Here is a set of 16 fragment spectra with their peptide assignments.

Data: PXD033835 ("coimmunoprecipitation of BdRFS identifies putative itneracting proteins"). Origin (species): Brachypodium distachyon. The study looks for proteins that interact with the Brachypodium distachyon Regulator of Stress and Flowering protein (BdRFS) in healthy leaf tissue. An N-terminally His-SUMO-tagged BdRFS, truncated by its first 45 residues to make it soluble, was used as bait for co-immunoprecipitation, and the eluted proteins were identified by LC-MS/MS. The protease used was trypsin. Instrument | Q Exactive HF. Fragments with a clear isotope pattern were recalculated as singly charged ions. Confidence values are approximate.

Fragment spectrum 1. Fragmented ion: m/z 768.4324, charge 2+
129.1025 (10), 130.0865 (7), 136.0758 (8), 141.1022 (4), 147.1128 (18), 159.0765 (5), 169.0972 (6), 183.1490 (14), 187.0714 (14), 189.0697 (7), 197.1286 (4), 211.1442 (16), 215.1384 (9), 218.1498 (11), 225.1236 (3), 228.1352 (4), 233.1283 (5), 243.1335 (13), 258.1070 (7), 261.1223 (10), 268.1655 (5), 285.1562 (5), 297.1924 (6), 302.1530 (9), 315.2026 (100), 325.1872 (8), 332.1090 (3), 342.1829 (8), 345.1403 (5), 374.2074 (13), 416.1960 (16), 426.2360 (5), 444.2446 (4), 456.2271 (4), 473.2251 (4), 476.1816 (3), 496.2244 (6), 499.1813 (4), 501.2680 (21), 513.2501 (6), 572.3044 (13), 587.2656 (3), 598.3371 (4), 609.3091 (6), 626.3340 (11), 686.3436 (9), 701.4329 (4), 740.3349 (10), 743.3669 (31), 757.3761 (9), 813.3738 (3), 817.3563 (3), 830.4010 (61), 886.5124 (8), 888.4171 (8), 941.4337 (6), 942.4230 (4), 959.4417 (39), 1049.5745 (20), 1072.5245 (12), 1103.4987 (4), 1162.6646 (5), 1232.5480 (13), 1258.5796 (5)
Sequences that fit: {"LPYIYNALVVQSR": "highly likely"}
Chemical formula: C72H114N18O19 | Intensity explained: 13% | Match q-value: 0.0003 | Measured neutral mass: 1534.850 Da | Residues the ladder does not order: L1-P2, N6-A7, L8-R13
Interpreted peaks: 701.4329 [y6], 886.5124 [y8], 1049.5745 [y9], 1162.6646 [y10], 211.1442 [b2], 374.2074 [b3], 183.1490 [a2], 136.0758 [imm. Y]

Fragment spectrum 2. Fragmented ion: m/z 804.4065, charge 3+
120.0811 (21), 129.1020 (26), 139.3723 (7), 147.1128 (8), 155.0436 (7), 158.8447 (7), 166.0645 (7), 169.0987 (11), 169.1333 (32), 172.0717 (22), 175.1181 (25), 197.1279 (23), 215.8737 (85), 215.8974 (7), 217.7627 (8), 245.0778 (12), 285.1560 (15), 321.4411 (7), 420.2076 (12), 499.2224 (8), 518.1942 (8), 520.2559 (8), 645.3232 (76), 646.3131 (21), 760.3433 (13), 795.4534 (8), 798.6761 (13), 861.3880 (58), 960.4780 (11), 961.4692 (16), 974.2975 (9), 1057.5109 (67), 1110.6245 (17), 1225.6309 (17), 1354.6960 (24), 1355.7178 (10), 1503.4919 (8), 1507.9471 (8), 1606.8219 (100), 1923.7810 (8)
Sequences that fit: {"GNILLRQESVDEPVTDPQSGEK": "almost certain"}
Chemical formula: C101H167N29O39 | Intensity explained: 53% | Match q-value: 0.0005 | Measured neutral mass: 2410.198 Da | Residues the ladder does not order: G1-N2, L4-V10, P17-Q18, S19-E21
Interpreted peaks: 147.1128 [y1], 420.2076 [y4], 645.3232 [y6], 760.3433 [y7], 861.3880 [y8], 960.4780 [y9], 1057.5109 [y10], 172.0717 [b2], 285.1560 [b3], 1110.6245 [b10], 1225.6309 [b11], 1354.6960 [b12], 129.1020 [y1-H2O], 520.2559 [y10-H2O++], 155.0436 [b2-NH3], 169.1333 [int PV-CO], 197.1279 [int PV], 245.0778 [int DE]

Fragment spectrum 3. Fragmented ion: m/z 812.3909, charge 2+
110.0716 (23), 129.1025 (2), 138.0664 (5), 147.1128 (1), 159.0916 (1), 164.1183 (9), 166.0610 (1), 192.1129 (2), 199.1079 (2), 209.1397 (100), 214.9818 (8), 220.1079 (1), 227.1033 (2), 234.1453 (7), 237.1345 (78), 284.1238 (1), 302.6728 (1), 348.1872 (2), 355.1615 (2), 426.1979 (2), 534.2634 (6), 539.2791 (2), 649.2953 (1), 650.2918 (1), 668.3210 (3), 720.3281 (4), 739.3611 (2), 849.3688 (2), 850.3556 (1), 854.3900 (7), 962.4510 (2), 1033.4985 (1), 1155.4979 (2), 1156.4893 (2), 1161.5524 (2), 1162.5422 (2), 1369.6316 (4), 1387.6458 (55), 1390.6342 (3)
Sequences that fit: {"HVPEGAALEADWNSK": "almost certain"}
Chemical formula: C71H106N20O24 | Intensity explained: 86% | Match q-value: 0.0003 | Measured neutral mass: 1622.767 Da | Residues the ladder does not order: H1-V2, P3-E4, G5-A6
Interpreted peaks: 147.1128 [y1], 234.1453 [y2], 348.1872 [y3], 534.2634 [y4], 649.2953 [y5], 720.3281 [y6], 849.3688 [y7], 962.4510 [y8], 1033.4985 [y9], 1161.5524 [y11], 1387.6458 [y13], 237.1345 [b2], 1390.6342 [b13], 129.1025 [y1-H2O], 1369.6316 [y13-H2O], 209.1397 [a2], 199.1079 [int PE-CO], 227.1033 [int PE], 284.1238 [int PEG], 355.1615 [int PEGA], 426.1979 [int PEGAA], 539.2791 [int PEGAAL], 110.0716 [imm. H], 159.0916 [imm. W]

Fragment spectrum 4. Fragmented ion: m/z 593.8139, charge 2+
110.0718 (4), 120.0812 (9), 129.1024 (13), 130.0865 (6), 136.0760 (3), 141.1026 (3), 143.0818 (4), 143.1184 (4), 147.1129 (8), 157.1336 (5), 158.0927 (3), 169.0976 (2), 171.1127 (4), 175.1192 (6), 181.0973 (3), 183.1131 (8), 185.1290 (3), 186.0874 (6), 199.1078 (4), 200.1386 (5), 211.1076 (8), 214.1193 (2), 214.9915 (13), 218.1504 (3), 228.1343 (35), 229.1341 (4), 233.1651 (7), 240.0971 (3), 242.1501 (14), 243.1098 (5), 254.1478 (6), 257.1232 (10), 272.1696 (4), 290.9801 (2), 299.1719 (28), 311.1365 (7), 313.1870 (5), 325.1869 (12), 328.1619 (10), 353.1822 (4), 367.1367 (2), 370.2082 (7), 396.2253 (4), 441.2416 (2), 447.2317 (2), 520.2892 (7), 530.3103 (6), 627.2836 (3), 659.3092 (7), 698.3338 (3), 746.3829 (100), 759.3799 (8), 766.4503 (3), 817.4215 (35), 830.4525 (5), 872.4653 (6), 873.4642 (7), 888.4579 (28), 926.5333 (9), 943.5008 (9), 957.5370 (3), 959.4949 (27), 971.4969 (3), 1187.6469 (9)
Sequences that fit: {"LNAAAPEFTPR": "almost certain"}
Chemical formula: C53H83N15O16 | Intensity explained: 61% | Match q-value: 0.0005 | Measured neutral mass: 1185.613 Da | Residues the ladder does not order: L1-N2, P6-E7, F8-T9
Interpreted peaks: 175.1192 [y1], 272.1696 [y2], 520.2892 [y4], 746.3829 [y6], 817.4215 [y7], 888.4579 [y8], 959.4949 [y9], 228.1343 [b2], 299.1719 [b3], 370.2082 [b4], 441.2416 [b5], 158.0927 [y1-NH3], 211.1076 [b2-NH3], 353.1822 [b4-NH3], 200.1386 [a2], 141.1026 [int AP-CO], 143.0818 [int AA], 169.0976 [int AP], 171.1127 [int TP-CO], 181.0973 [int TP-H2O], 186.0874 [int NA], 199.1078 [int TP], 214.1193 [int AAA], 257.1232 [int NAA], 328.1619 [int NAAA], 120.0812 [imm. F]

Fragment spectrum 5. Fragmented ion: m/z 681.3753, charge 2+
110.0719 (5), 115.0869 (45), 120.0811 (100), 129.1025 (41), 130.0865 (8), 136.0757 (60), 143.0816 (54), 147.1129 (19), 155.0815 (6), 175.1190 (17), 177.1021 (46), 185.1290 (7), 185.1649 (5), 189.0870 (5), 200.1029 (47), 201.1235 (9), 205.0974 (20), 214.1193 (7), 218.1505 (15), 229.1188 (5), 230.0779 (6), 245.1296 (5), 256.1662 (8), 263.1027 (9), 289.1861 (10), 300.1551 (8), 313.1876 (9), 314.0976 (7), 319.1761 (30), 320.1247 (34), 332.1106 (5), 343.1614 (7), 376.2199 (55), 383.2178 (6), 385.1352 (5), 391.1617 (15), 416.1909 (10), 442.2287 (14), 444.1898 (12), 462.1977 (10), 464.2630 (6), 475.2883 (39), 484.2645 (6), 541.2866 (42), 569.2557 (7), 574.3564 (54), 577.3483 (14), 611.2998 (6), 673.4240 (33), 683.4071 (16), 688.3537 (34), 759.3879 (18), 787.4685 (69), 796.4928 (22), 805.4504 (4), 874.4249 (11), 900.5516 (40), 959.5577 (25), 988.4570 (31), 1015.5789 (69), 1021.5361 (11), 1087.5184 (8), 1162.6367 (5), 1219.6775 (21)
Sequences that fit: {"AAGFDLNVVVSAAK": "almost certain"}
Chemical formula: C61H100N16O19 | Intensity explained: 67% | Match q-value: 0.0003 | Measured neutral mass: 1360.736 Da | Residues the ladder does not order: none
Interpreted peaks: 147.1129 [y1], 218.1505 [y2], 289.1861 [y3], 376.2199 [y4], 475.2883 [y5], 574.3564 [y6], 673.4240 [y7], 787.4685 [y8], 900.5516 [y9], 1015.5789 [y10], 1162.6367 [y11], 1219.6775 [y12], 143.0816 [b2], 200.1029 [b3], 462.1977 [b5], 129.1025 [y1-H2O], 130.0865 [y1-NH3], 201.1235 [y2-NH3], 444.1898 [b5-H2O], 115.0869 [a2], 177.1021 [int GF-CO], 205.0974 [int GF], 214.1193 [int NV], 229.1188 [int DL], 263.1027 [int FD], 313.1876 [int NVV], 320.1247 [int GFD], 343.1614 [int DLN], 391.1617 [int AGFD], 442.2287 [int DLNV], 120.0811 [imm. F]

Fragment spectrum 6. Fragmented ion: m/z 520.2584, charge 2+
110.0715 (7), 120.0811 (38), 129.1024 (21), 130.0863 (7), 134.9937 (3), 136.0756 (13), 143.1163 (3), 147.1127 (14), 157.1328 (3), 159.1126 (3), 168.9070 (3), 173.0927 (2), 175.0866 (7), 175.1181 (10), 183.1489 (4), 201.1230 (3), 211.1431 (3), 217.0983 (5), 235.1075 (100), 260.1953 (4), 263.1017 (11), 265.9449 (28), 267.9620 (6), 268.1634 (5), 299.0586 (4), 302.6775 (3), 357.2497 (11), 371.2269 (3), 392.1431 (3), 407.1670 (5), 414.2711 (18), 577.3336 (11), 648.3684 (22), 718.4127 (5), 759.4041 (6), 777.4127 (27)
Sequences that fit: {"DFEAYGPIK": "almost certain"}
Chemical formula: C49H70N10O15 | Intensity explained: 76% | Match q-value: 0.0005 | Measured neutral mass: 1038.502 Da | Residues the ladder does not order: D1-F2
Interpreted peaks: 147.1127 [y1], 260.1953 [y2], 357.2497 [y3], 414.2711 [y4], 577.3336 [y5], 648.3684 [y6], 777.4127 [y7], 263.1017 [b2], 392.1431 [b3], 129.1024 [y1-H2O], 130.0863 [y1-NH3], 759.4041 [y7-H2O], 235.1075 [a2], 183.1489 [int PI-CO], 211.1431 [int PI], 268.1634 [int GPI], 120.0811 [imm. F], 136.0756 [imm. Y]

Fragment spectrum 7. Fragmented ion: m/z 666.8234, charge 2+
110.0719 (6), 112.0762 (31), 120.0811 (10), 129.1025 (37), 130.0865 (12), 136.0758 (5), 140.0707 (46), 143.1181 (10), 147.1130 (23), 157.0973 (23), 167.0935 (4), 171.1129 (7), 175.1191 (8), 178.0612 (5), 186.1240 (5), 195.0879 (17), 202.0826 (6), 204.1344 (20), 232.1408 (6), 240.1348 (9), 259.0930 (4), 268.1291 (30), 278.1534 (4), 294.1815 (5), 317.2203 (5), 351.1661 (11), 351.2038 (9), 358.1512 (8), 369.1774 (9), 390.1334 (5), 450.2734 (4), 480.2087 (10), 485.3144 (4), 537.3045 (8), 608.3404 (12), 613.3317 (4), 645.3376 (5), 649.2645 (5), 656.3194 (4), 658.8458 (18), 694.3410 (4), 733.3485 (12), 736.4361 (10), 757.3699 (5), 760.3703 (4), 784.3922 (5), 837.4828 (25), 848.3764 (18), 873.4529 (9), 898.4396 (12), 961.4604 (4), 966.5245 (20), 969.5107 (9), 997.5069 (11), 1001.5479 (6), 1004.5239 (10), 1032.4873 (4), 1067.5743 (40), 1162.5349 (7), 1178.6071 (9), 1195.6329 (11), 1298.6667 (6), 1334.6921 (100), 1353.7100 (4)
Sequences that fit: {"AVSNLDGTDLDGR": "highly likely"}
Chemical formula: C53H89N17O23 | Intensity explained: 10% | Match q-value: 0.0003 | Measured neutral mass: 1331.632 Da | Residues the ladder does not order: A1-V2, S3-N4, G7-D11
Interpreted peaks: 175.1191 [y1], 232.1408 [y2], 733.3485 [y7], 848.3764 [y8], 961.4604 [y9], 1162.5349 [y11], 171.1129 [b2], 240.1348 [b3-H2O], 143.1181 [a2]

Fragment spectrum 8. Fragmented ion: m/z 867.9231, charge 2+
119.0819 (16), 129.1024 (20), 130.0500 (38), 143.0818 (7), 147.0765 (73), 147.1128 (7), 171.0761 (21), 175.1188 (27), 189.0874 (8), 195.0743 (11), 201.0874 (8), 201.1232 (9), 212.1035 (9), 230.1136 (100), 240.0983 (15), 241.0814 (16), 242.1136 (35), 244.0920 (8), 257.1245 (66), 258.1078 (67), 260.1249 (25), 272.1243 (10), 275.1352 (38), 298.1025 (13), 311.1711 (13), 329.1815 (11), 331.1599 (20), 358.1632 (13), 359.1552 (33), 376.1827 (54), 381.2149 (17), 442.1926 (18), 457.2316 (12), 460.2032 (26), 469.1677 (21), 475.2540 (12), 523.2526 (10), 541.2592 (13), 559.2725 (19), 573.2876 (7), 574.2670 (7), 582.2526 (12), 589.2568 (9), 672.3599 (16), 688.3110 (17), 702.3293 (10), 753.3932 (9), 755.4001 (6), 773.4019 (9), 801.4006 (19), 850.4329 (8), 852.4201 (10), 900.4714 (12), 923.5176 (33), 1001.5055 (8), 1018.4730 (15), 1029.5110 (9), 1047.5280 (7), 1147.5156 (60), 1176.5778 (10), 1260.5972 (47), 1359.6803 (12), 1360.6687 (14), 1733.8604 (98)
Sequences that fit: {"STAAEVESKDEIVTQQ": "almost certain"}
Chemical formula: C71H119N19O31 | Intensity explained: 67% | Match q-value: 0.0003 | Measured neutral mass: 1733.832 Da | Residues the ladder does not order: S1-T2, S8-D10
Interpreted peaks: 147.0765 [y1], 275.1352 [y2], 376.1827 [y3], 475.2540 [y4], 1047.5280 [y9], 1176.5778 [y10], 189.0874 [b2], 260.1249 [b3], 331.1599 [b4], 460.2032 [b5], 559.2725 [b6], 688.3110 [b7], 1018.4730 [b10], 1147.5156 [b11], 574.2670 [b11++], 1260.5972 [b12], 1359.6803 [b13], 130.0500 [y1-NH3], 257.1245 [y2-H2O], 258.1078 [y2-NH3], 359.1552 [y3-NH3], 1029.5110 [y9-H2O], 171.0761 [b2-H2O], 242.1136 [b3-H2O], 442.1926 [b5-H2O], 541.2592 [b6-H2O], 143.0818 [int AA], 201.0874 [int AE], 201.1232 [int VT], 212.1035 [int TQ-H2O], 230.1136 [int TQ], 272.1243 [int AAE], 311.1711 [int VTQ-H2O], 329.1815 [int VTQ], 358.1632 [int EVE], 457.2316 [int DEIV]

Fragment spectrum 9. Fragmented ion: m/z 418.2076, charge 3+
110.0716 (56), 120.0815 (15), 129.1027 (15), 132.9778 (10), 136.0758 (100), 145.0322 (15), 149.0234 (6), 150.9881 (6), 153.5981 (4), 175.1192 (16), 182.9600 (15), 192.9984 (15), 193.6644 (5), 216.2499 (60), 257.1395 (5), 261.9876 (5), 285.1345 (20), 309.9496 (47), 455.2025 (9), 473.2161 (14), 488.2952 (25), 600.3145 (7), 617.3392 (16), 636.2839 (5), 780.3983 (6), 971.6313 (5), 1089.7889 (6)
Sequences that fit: {"HFTSYENARK": "highly likely"}
Chemical formula: C55H81N17O17 | Intensity explained: 58% | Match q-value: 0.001 | Measured neutral mass: 1251.601 Da | Residues the ladder does not order: H1-F2, T3-S4, N7-K10
Interpreted peaks: 488.2952 [y4], 617.3392 [y5], 780.3983 [y6], 285.1345 [b2], 473.2161 [b4], 636.2839 [b5], 129.1027 [y1-H2O], 600.3145 [y5-NH3], 455.2025 [b4-H2O], 257.1395 [a2], 110.0716 [imm. H], 120.0815 [imm. F], 136.0758 [imm. Y]

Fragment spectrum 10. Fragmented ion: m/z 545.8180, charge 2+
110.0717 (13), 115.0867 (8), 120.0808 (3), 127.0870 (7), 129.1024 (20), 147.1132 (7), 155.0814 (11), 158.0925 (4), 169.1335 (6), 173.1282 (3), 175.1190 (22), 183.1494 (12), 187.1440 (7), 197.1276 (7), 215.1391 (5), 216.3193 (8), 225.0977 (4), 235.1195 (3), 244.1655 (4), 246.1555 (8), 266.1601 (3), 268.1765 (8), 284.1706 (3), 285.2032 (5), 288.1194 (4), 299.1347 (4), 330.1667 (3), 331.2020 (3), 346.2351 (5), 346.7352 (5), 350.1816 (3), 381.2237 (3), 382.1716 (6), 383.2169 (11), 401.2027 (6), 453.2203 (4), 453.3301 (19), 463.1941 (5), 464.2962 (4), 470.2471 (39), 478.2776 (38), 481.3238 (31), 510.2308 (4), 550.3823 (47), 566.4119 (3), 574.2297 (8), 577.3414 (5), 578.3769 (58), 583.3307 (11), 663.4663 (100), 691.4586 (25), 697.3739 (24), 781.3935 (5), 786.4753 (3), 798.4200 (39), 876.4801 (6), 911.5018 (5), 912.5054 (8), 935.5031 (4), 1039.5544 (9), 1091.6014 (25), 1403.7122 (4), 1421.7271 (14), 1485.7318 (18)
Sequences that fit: {"LTDALVPPHK": "highly likely"}
Chemical formula: C50H83N13O14 | Intensity explained: 16% | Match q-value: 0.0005 | Measured neutral mass: 1089.621 Da | Residues the ladder does not order: L1-T2
Interpreted peaks: 147.1132 [y1], 284.1706 [y2], 381.2237 [y3], 478.2776 [y4], 577.3414 [y5], 876.4801 [y8], 215.1391 [b2], 330.1667 [b3], 401.2027 [b4], 129.1024 [y1-H2O], 266.1601 [y2-H2O], 197.1276 [b2-H2O], 187.1440 [a2], 110.0717 [imm. H]

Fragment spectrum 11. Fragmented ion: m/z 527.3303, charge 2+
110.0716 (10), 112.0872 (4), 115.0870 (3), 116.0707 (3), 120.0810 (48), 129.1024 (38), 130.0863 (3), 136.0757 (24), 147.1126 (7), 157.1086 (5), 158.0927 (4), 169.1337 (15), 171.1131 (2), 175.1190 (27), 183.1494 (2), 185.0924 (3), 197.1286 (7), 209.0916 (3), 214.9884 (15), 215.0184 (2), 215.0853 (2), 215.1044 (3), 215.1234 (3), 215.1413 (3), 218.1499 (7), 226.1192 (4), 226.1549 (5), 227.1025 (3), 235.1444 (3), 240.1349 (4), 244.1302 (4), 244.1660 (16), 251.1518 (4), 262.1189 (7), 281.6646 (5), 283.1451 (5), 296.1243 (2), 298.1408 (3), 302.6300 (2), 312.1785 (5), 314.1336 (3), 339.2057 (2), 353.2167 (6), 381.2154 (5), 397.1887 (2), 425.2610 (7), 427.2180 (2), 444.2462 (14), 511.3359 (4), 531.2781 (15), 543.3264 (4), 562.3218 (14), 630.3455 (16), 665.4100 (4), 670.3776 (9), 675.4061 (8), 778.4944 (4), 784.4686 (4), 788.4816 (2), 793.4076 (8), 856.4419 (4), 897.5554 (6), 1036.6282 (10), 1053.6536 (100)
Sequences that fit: {"RLGALPGLTR": "highly likely"}
Chemical formula: C46H84N16O12 | Intensity explained: 29% | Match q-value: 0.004 | Measured neutral mass: 1052.646 Da | Residues the ladder does not order: G3-L5, P6-G7
Interpreted peaks: 175.1190 [y1], 543.3264 [y5], 784.4686 [y8], 897.5554 [y9], 511.3359 [b5], 665.4100 [b7], 778.4944 [b8], 157.1086 [y1-H2O], 158.0927 [y1-NH3], 1053.6536 [p], 112.0872 [imm. R-NH3]

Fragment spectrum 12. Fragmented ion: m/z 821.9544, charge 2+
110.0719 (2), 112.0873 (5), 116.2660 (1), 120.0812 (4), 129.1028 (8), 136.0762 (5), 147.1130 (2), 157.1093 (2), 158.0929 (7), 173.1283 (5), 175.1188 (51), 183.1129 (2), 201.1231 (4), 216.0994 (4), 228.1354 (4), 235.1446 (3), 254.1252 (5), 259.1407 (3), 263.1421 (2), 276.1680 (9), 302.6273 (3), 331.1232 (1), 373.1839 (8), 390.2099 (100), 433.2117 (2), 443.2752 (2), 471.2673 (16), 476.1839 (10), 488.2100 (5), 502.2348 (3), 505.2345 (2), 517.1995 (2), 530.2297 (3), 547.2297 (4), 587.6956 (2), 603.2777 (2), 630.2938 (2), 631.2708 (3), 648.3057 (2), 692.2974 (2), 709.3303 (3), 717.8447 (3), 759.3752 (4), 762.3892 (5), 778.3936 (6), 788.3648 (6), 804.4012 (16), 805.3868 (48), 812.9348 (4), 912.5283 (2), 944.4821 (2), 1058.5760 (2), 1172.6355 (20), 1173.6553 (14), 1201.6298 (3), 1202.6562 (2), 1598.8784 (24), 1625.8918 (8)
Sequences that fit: {"TVNRPYGGVLSGPAVR": "highly likely"}
Chemical formula: C72H119N23O21 | Intensity explained: 26% | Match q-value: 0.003 | Measured neutral mass: 1641.894 Da | Residues the ladder does not order: T1-V2, N3-R4, P5-Y6, G7-G12, P13-V15
Interpreted peaks: 175.1188 [y1], 912.5283 [y10], 1172.6355 [y12], 201.1231 [b2], 471.2673 [b4], 1201.6298 [b12], 157.1093 [y1-H2O], 158.0929 [y1-NH3], 183.1129 [b2-H2O], 173.1283 [a2], 443.2752 [a4], 112.0873 [imm. R-NH3], 136.0762 [imm. Y]

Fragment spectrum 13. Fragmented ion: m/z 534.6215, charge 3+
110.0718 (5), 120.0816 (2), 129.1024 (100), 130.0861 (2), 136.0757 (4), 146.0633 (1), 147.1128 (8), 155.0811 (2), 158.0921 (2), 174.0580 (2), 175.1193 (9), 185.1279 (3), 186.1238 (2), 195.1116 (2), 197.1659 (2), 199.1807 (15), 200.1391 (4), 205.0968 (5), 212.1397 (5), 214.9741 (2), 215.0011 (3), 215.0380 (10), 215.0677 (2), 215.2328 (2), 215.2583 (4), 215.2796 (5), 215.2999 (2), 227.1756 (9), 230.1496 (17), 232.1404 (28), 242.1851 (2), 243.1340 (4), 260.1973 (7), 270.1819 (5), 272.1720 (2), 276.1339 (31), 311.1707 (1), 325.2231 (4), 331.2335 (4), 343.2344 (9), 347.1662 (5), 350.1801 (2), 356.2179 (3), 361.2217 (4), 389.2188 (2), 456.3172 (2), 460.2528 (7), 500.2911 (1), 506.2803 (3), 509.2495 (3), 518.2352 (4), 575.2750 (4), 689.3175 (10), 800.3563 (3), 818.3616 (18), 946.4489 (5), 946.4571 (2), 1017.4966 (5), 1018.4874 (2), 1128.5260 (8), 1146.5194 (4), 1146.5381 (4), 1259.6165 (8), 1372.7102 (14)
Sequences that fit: {"TKLIEAKENDIDGR": "almost certain"}
Chemical formula: C67H116N20O25 | Intensity explained: 37% | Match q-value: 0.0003 | Measured neutral mass: 1600.843 Da | Residues the ladder does not order: T1-K2
Interpreted peaks: 175.1193 [y1], 232.1404 [y2], 347.1662 [y3], 460.2528 [y4], 575.2750 [y5], 689.3175 [y6], 818.3616 [y7], 946.4571 [y8], 1017.4966 [y9], 509.2495 [y9++], 1146.5381 [y10], 1259.6165 [y11], 1372.7102 [y12], 230.1496 [b2], 343.2344 [b3], 456.3172 [b4], 158.0921 [y1-NH3], 800.3563 [y7-H2O], 1128.5260 [y10-H2O], 212.1397 [b2-H2O], 325.2231 [b3-H2O], 356.2179 [int LIE]

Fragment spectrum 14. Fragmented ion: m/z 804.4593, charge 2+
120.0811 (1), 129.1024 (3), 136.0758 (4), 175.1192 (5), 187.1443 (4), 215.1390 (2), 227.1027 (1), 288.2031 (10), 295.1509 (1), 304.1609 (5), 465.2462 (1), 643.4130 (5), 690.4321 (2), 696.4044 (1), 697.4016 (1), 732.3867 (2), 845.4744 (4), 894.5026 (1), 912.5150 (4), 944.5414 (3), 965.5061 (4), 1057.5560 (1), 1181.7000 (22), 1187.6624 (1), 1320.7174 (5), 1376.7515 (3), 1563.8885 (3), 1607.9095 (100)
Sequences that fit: {"TLPDLRPGDIIELR": "highly likely"}
Chemical formula: C71H122N20O22 | Intensity explained: 83% | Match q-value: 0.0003 | Measured neutral mass: 1606.904 Da | Residues the ladder does not order: T1-L2, P3-D4, L5-R6, P7-D9, I10-E12
Interpreted peaks: 175.1192 [y1], 288.2031 [y2], 643.4130 [y5], 912.5150 [y8], 1181.7000 [y10], 215.1390 [b2], 696.4044 [b6], 965.5061 [b9], 1320.7174 [b12], 894.5026 [y8-H2O], 1376.7515 [y12-NH3], 187.1443 [a2], 1607.9095 [p]

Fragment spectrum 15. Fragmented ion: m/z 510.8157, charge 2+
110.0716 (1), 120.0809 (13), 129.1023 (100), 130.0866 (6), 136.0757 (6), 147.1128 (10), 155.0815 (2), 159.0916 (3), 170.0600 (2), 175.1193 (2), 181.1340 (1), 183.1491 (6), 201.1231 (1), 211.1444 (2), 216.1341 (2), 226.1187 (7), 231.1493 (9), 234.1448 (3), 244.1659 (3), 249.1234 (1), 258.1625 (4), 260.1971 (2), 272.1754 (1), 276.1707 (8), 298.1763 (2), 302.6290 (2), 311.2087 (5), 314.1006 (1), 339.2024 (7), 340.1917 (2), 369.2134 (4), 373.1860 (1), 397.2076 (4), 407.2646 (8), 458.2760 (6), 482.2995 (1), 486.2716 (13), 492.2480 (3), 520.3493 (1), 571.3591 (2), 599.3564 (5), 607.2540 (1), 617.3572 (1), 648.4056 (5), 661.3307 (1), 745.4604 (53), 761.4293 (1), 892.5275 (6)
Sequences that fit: {"KFPGAIFLK": "almost certain"}
Chemical formula: C52H81N11O10 | Intensity explained: 76% | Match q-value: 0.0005 | Measured neutral mass: 1019.617 Da | Residues the ladder does not order: G4-A5
Interpreted peaks: 147.1128 [y1], 260.1971 [y2], 407.2646 [y3], 520.3493 [y4], 648.4056 [y6], 745.4604 [y7], 892.5275 [y8], 276.1707 [b2], 761.4293 [b7], 129.1023 [y1-H2O], 130.0866 [y1-NH3], 258.1625 [b2-H2O], 226.1187 [int PGA], 339.2024 [int PGAI], 373.1860 [int FPGA], 486.2716 [int PGAIF], 599.3564 [int PGAIFL], 120.0809 [imm. F]

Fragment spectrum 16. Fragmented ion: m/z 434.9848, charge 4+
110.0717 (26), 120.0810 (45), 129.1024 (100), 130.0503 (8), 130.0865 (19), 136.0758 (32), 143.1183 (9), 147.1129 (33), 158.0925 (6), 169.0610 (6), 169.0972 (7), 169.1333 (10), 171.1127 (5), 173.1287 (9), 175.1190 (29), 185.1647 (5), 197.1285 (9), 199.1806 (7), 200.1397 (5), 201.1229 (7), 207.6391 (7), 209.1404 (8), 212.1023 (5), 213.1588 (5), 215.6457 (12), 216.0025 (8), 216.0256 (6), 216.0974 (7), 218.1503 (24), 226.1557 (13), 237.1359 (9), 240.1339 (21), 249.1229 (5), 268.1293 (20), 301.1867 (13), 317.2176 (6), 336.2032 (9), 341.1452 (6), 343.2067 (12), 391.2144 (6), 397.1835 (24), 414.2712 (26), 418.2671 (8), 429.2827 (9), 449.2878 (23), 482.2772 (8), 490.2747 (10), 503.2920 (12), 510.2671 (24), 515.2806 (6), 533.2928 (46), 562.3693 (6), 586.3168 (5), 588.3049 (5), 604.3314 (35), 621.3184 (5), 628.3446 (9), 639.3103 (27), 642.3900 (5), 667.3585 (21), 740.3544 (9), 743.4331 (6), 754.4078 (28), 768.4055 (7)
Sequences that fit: {"EERLETPKPNEPVAK": "highly likely"}
Chemical formula: C75H125N21O26 | Intensity explained: 37% | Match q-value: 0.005 | Measured neutral mass: 1735.910 Da | Residues the ladder does not order: E1-K8, P9-E11
Interpreted peaks: 147.1129 [y1], 218.1503 [y2], 317.2176 [y3], 414.2712 [y4], 207.6391 [y4++], 754.4078 [y7], 129.1024 [y1-H2O], 130.0865 [y1-NH3], 200.1397 [y2-H2O], 201.1229 [y2-NH3], 397.1835 [b3-H2O], 510.2671 [b4-H2O], 639.3103 [b5-H2O], 740.3544 [b6-H2O], 341.1452 [int PNE]